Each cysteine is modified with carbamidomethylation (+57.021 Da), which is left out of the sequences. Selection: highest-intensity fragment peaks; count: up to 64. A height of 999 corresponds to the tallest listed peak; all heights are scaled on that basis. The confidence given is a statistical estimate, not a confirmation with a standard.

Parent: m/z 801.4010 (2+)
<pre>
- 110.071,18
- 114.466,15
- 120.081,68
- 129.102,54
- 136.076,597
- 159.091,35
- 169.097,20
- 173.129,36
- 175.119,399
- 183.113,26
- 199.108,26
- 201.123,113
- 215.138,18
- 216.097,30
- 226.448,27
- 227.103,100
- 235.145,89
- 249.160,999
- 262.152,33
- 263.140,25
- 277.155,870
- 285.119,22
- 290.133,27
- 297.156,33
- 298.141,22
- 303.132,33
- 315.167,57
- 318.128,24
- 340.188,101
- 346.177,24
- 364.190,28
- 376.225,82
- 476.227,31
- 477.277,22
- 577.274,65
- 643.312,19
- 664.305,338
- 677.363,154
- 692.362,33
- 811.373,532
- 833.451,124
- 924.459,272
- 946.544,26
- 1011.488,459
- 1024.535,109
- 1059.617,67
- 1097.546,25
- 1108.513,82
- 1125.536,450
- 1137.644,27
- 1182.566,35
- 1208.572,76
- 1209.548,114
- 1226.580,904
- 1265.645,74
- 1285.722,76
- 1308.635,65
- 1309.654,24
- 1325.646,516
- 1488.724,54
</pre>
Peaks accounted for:
175.119 y1
476.227 y3
577.274 y4
664.305 y5
811.373 y6
924.459 y7
1011.488 y8
1125.536 y9
1226.580 y10
1325.646 y11
1488.724 y12
277.155 b2
376.225 b3
477.277 b4
1108.513 y9-NH3
1208.572 y10-H2O
1209.548 y10-NH3
1308.635 y11-NH3
249.160 a2
173.129 int. VT-CO
183.113 int. VT-H2O
201.123 int. VT
216.097 int. TN
235.145 int. YV-CO
263.140 int. YV
285.119 int. TNS-H2O
297.156 int. VTN-H2O
303.132 int. TNS
315.167 int. VTN
346.177 int. YVT-H2O
364.190 int. YVT
120.081 Imm-F
136.076 Imm-Y
159.091 Imm-W
Peptide: LYVTNSLFSTWDR - 0.99
Precursor error: -0.7 ppm
Matched intensity: 86%
Bonds covered: 11 of 12
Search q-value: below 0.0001
Taxon: Solanum lycopersicum
Neutral mass: 1600.787 Da
Looks chimeric with: MWPELIGVPAQYAK (2+, m/z 801.92): b2 318.128, y6 677.363, y8 833.451, y10 1059.617, y12 1285.722

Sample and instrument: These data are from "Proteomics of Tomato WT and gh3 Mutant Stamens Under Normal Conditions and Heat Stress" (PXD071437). The biological material was derived from Solanum lycopersicum. Sample conditions: strain: Micro-Tom; material: stamens from 10 mm floral buds. The digest was prepared with trypsin. Instrument = Q Exactive.